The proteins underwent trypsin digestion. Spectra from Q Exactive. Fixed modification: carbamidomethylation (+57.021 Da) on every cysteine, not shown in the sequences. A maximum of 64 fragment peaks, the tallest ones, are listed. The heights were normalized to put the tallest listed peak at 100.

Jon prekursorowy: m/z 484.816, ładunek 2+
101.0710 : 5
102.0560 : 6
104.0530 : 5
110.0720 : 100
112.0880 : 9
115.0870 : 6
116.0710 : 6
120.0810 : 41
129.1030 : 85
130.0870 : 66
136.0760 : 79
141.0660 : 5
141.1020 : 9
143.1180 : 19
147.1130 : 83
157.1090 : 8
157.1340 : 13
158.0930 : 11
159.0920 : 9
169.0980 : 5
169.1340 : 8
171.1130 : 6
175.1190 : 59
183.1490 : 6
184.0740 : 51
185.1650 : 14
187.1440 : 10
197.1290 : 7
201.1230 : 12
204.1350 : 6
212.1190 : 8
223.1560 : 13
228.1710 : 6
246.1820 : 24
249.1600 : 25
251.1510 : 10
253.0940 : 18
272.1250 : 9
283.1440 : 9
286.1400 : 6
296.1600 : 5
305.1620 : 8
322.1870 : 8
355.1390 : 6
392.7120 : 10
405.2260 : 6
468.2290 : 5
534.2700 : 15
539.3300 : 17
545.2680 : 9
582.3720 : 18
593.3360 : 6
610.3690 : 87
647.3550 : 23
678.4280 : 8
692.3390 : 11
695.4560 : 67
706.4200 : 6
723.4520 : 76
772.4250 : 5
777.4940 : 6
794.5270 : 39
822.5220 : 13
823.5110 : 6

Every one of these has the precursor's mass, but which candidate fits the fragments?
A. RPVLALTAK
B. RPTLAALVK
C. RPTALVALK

Chosen: B (RPTLAALVK).

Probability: 98%
Explained peaks: y1 = 147.1130, y2 = 246.1820, b5 = 539.3300, b6 = 610.3690, b7 = 723.4520, b8 = 822.5220, y1-18 = 129.1030, y1-17 = 130.0870, y2-18 = 228.1710, b6-17 = 593.3360, b7-17 = 706.4200, a6 = 582.3720, a7 = 695.4560, a8 = 794.5270, immonium R-17 = 112.0880